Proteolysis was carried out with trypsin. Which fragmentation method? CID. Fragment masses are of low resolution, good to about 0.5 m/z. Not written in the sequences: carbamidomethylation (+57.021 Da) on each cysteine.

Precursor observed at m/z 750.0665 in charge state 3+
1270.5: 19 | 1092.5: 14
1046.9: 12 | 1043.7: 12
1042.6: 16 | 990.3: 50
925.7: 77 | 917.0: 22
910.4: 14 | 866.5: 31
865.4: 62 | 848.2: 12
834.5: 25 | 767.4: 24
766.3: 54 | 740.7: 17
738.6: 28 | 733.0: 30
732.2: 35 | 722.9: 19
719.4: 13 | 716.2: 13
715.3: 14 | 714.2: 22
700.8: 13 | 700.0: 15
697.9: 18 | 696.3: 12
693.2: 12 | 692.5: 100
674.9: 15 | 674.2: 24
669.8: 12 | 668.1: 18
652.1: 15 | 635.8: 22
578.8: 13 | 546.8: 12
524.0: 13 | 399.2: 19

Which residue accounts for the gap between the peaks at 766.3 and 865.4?
The gap comes to 99.1. The residue that fits is valine (V), residue mass 99.1.

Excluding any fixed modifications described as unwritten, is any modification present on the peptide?
No, nothing to report.

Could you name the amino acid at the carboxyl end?
Residue: lysine (K).

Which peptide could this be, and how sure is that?
GVIEPISDVFVNLVNADFTAK (confidence 99%)

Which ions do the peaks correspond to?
[(399.2, "b(4)"), (546.8, "y(10)++"), (578.8, "b(11)++"), (635.8, "b(12)++"), (652.1, "y(6)"), (669.8, "y(12)++"), (692.5, "b(13)++"), (696.3, "b(7)"), (719.4, "y(13)++"), (766.3, "y(7)"), (767.4, "y(7) isotope"), (834.5, "b(16)++"), (865.4, "y(8)"), (866.5, "y(8) isotope"), (910.4, "b(9)"), (925.7, "y(17)++"), (990.3, "y(18)++"), (1042.6, "b(20)-H2O++"), (1046.9, "y(19)++"), (1092.5, "y(10)"), (1270.5, "b(12)")]